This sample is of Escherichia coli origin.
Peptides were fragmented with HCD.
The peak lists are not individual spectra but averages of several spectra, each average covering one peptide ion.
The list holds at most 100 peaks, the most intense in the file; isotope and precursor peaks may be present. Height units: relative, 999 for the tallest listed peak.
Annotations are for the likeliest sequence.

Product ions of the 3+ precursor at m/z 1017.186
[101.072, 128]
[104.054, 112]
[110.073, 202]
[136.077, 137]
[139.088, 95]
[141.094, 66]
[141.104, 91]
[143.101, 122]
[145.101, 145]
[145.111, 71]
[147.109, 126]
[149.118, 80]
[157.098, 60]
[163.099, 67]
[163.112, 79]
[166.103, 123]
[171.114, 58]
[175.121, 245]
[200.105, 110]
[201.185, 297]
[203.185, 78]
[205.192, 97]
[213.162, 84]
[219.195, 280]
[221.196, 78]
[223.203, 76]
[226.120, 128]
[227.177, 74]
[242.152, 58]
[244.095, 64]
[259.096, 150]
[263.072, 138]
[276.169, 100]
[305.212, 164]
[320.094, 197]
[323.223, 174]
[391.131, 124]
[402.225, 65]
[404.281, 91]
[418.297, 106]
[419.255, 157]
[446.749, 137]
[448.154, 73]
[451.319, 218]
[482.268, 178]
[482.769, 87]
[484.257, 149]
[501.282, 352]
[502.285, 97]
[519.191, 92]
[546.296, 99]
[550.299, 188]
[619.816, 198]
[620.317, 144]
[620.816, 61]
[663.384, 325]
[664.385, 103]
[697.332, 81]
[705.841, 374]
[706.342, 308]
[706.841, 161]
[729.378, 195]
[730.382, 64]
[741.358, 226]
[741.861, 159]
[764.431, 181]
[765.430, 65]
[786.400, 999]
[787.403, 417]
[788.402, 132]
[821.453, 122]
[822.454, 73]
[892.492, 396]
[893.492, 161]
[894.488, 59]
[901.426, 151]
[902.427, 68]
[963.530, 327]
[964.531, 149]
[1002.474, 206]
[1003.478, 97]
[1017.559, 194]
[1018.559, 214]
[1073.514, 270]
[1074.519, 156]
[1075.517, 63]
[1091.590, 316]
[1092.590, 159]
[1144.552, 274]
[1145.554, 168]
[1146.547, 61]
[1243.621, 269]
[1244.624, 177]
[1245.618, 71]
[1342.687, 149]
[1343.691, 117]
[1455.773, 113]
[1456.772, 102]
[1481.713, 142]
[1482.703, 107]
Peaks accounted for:
- 175.121: y1
- 276.169: y2
- 501.282: y4
- 729.378: y6
- 786.400: y7
- 901.426: y8
- 1002.474: y9
- 1073.514: y10
- 1144.552: y11
- 1243.621: y12
- 1342.687: y13
- 1455.773: y14
- 419.255: b1
- 550.299: b2
- 663.384: b3
- 764.431: b4
- 821.453: b5
- 892.492: b6
- 963.530: b7
- 1091.590: b8
- 1481.713: b12
- 484.257: y4-NH3
- 171.114: internal VA
- 200.105: internal AQ
- 213.162: internal LV
- 226.120: internal PQ
- 227.177: internal IL
- 242.152: internal GAI
- 244.095: internal DGA
- 263.072: internal M(ox)D
- 320.094: internal M(ox)DG
- 391.131: internal QM(ox)D
- 448.154: internal QM(ox)DG
- 101.072: imm. Q
- 104.054: imm. M
- 305.212: tag ion
- 502.285: y4 isotope
- 664.385: b3 isotope
- 730.382: y6 isotope
- 765.430: b4 isotope
- 787.403: y7 isotope
- 788.402: y7 2nd isotope
- 822.454: b5 isotope
- 893.492: b6 isotope
- 894.488: b6 2nd isotope
- 902.427: y8 isotope
- 964.531: b7 isotope
- 1003.478: y9 isotope
- 1074.519: y10 isotope
- 1075.517: y10 2nd isotope
- 1092.590: b8 isotope
- 1145.554: y11 isotope
- 1146.547: y11 2nd isotope
- 1244.624: y12 isotope
- 1245.618: y12 2nd isotope
- 1343.691: y13 isotope
- 1456.772: y14 isotope
- 1482.703: b12 isotope
Suggested sequence: (itraq8)-NMITGAAQM(ox)DGAILVVAATDGPMPQTR
How sure: 99%
Elemental formula: C121[13C]7H217N36[15N]O42S3; Calculated monoisotopic mass: 3048.5349 Da; Intensity explained: 62%; Cleavages seen: 21 of 26; Residues whose order the peaks leave open: M9-A12, P22-M23, P24-Q25